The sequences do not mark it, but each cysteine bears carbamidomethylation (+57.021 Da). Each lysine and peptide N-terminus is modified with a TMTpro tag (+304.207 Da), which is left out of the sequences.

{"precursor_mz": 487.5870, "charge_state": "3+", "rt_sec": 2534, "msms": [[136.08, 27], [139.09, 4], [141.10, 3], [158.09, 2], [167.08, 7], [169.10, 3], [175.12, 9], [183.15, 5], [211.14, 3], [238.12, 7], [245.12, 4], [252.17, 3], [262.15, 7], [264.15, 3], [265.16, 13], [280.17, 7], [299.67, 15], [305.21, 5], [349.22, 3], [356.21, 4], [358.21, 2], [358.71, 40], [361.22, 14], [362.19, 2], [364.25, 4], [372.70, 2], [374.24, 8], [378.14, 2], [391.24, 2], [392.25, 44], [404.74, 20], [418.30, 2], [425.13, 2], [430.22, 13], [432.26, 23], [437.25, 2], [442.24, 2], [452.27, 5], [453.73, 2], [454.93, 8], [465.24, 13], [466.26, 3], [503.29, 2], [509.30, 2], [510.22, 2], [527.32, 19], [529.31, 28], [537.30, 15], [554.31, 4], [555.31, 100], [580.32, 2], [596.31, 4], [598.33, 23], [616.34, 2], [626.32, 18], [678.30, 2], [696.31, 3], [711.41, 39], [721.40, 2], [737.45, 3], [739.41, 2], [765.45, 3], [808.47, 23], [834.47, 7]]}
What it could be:
* SYPIS(+79.97)PAVSR: near certain
Modifications: phosphorylation on S5
Theoretical neutral mass: 1459.7397 Da
Mass error: -0.4 ppm
Explained intensity: 74%
Bond coverage: 8 of 9
Organism: Homo sapiens
Cleavage: one end was not made by the enzyme
Peaks accounted for: imm Y 136.08, int PA-CO 141.10, y1-NH3 158.09, int PA 169.10, y1 175.12, int PI-CO 183.15, int PI 211.14, y2-NH3 245.12, y2 262.15, y5²⁺ 265.16, y6-H3PO4²⁺ 299.67, whole tag 305.21, y7-H3PO4²⁺ 356.21, y3 361.22, a1 364.25, int PIS(+79.97) 378.14, b1 392.25, y8-H3PO4²⁺ 404.74, y4 432.26, y8²⁺ 453.73, p-H3PO4³⁺ 454.93, a2 527.32, y5 529.31, b2-H2O 537.30, b2 555.31, y6-H3PO4 598.33, y6-H2O 678.30, y6 696.31, y7-H3PO4 711.41, a4 737.45, b4 765.45, y8-H3PO4 808.47, b5-H3PO4 834.47

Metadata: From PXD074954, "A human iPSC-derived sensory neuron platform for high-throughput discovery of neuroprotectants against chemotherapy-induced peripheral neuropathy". Sampled organism(s): Homo sapiens. SDS lysis, reduction/alkylation, methanol/chloroform precipitation, Lys-C/trypsin digestion, Fe-NTA phosphopeptide enrichment, TMTpro 18plex labelling, high-pH reversed-phase fractionation into 24 fractions, LC-MS/MS on Orbitrap Ascend. Experimental condition: run type: fraction series; extract: Fe-NTA phosphopeptide enrichment; fraction: 4. Proteins were proteolysed with trypsin. How were the spectra acquired? On Orbitrap Ascend, using HCD.